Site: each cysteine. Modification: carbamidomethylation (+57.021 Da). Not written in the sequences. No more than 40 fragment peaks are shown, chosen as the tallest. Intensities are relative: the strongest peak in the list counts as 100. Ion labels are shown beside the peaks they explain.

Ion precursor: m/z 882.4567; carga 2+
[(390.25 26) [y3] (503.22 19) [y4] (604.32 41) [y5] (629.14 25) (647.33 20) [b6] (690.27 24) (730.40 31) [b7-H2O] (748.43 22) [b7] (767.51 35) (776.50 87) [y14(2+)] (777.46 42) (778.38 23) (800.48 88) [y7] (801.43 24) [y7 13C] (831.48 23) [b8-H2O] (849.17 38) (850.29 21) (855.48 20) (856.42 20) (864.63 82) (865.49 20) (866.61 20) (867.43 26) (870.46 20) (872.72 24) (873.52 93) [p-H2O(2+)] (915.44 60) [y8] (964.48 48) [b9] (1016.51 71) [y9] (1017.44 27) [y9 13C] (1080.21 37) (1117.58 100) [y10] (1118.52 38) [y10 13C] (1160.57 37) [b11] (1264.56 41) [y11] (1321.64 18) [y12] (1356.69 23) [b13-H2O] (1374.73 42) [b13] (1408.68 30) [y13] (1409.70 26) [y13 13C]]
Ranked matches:
#1 LVE(me)SGFTTDPVTIENK - 0.90
Mods: methylation on E3; Chemical formula: C78H126N18O28; Calculated mass: 1762.8989 Da; Mass error: -0.0 ppm; Matched intensity: 68%; From protein: Immunoglobulin heavy constant mu (Ighm, P01872); Measured neutral mass: 1762.899 Da; Order not shown by the fragments: L1-V2, P10-V11, E14-K16

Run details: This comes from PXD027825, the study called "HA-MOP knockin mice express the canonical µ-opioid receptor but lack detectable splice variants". The sample is from Mus musculus. HA-tagged mu-opioid receptor (HA-MOP) knock-in mice were used to immunoisolate the receptor from brain, to map agonist-induced phosphorylation and to look for peptides of proposed C-terminal splice variants. Mice received saline, morphine, fentanyl or etonitazene, and the HA-MOP gel band of each brain immunoprecipitate was analysed by repeated nanoLC-MS/MS injections. The sample: material: brain HA immunoprecipitate, HA-MOP gel band; genotype: HA-MOP knock-in (HA-tagged Oprm1); treatment: etonitazene; dose: 30 µg/kg i.p; time: 30 min; extract: anti-HA immunoprecipitation, in-gel tryptic digest. Protease for the digest: trypsin. MS instrument: LTQ Orbitrap Velos | fragmentation: CID. The fragment scans are low resolution (about ±0.5 m/z).